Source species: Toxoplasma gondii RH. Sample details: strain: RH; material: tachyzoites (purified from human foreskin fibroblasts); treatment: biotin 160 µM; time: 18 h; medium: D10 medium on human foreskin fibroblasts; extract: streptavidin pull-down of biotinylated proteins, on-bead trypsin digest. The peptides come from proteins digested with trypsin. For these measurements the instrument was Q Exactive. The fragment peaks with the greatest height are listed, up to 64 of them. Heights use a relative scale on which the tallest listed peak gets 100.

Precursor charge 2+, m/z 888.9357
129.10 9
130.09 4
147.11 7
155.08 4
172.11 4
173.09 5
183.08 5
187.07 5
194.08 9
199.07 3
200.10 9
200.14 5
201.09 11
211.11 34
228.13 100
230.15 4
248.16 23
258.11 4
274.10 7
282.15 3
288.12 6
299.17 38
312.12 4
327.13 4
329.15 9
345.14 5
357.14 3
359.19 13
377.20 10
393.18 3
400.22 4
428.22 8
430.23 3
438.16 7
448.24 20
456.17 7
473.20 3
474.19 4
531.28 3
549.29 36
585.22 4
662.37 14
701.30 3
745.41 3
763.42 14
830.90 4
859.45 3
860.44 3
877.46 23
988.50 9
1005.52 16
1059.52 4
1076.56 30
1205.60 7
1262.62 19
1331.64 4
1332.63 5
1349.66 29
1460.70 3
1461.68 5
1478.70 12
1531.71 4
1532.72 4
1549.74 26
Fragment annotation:
y1+ 147.11
y2+ 248.16
y3+ 377.20
y4+ 448.24
y5+ 549.29
y6+ 662.37
y7+ 763.42
y8+ 877.46
y9+ 1005.52
y10+ 1076.56
y11+ 1205.60
y12+ 1262.62
y13+ 1349.66
y14+ 1478.70
y15+ 1549.74
b2+ 228.13
b3+ 299.17
b4+ 428.22
y1-H2O+ 129.10
y1-NH3+ 130.09
y2-H2O+ 230.15
y3-H2O+ 359.19
y4-H2O+ 430.23
y5-H2O+ 531.28
y7-H2O+ 745.41
y8-H2O+ 859.45
y8-NH3+ 860.44
y9-NH3+ 988.50
y13-H2O+ 1331.64
y13-NH3+ 1332.63
y14-H2O+ 1460.70
y14-NH3+ 1461.68
y15-NH3+ 1532.72
b2-NH3+ 211.11
b3-NH3+ 282.15
a2+ 200.14
a4+ 400.22
int TA-H2O 155.08
int QA-CO 172.11
int TA 173.09
int AE-H2O 183.08
int GE 187.07
int QA 200.10
int AE 201.09
int GEA 258.11
int ESG 274.10
int AES 288.12
int QAE 329.15
int AESG 345.14
Candidate: VQAESGEAQNTLTAETK
Confidence in the match: near certain
Modified residues: none | Error: +1.7 ppm | Bonds covered: 15 of 16 | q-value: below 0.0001 | Species: Toxoplasma gondii